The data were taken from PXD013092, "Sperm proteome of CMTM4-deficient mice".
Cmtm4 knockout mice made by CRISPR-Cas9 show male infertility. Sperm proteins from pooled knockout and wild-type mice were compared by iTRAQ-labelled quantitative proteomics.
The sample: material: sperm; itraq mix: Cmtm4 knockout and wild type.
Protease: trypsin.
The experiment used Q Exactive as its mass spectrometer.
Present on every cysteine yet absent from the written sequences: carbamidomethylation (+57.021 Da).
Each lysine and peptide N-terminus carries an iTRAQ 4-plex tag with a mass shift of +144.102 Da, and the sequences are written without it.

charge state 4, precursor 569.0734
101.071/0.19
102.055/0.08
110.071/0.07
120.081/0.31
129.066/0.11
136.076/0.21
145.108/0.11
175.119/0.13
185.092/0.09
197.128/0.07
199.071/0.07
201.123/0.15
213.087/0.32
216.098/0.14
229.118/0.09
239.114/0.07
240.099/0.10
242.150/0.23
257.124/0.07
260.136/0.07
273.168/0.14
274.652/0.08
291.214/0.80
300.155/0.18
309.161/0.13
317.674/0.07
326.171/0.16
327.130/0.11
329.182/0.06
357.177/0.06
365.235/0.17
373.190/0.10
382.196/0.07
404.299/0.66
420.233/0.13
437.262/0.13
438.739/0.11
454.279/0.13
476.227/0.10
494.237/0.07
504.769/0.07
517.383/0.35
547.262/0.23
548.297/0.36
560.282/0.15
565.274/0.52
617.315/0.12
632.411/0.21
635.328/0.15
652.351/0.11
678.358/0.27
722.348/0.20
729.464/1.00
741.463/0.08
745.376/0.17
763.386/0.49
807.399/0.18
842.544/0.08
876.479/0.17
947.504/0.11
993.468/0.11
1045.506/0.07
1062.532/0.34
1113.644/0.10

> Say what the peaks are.
101.071: imm Q, 120.081: imm F, 145.108: tag ion, 185.092: int PD-CO, 201.123: int DL-CO, 213.087: int PD, 216.098: int QS, 229.118: int DL, 242.150: int QL, 257.124: int QQ, 273.168: b1, 291.214: y1, 300.155: int LAD, 326.171: int LPD, 329.182: int SQL, 357.177: int DLQ, 365.235: y5²⁺, 404.299: y2, 420.233: b2, 517.383: y3, 548.297: b3, 617.315: b4-H2O, 632.411: y4, 635.328: b4, 729.464: y5, 745.376: b5-H2O, 763.386: b5, 842.544: y6, 876.479: b6, 947.504: b7, 1045.506: b8-NH3, 1062.532: b8

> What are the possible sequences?
1) QFQSQLADLQQLPDILK, 99%

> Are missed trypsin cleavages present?
No.

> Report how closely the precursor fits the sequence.
We calculate m/z 569.0740, so the error is -1.1 ppm.